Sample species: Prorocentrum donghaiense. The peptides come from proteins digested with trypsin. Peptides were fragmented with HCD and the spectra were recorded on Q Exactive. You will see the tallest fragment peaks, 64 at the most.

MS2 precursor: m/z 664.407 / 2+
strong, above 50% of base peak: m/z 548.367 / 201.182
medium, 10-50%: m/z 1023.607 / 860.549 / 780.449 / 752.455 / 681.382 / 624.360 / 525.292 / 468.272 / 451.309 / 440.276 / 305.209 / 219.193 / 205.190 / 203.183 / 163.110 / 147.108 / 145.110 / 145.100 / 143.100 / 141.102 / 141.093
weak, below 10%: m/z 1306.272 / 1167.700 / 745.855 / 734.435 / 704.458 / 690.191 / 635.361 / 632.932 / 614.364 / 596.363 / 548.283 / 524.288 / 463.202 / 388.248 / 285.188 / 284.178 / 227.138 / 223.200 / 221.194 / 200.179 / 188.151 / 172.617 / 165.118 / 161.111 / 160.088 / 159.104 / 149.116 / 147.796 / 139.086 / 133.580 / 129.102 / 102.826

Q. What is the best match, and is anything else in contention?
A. [iTRAQ8plex]-YGVGVPK[iTRAQ8plex] (confidence 0.90)

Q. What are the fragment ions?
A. 548.367 y2 | 681.382 b4 | 468.272 b1 | 780.449 b5 | 525.292 b2 | 451.309 y1 | 305.209 cleaved tag | 624.360 b3 | 752.455 a5 | 440.276 a1 | 860.549 y6 | 704.458 y4 | 596.363 a3

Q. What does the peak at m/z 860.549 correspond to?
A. The peak at m/z 860.549 is the ion y6, which here means the last 6 residues (GVGVPK), charge 1+.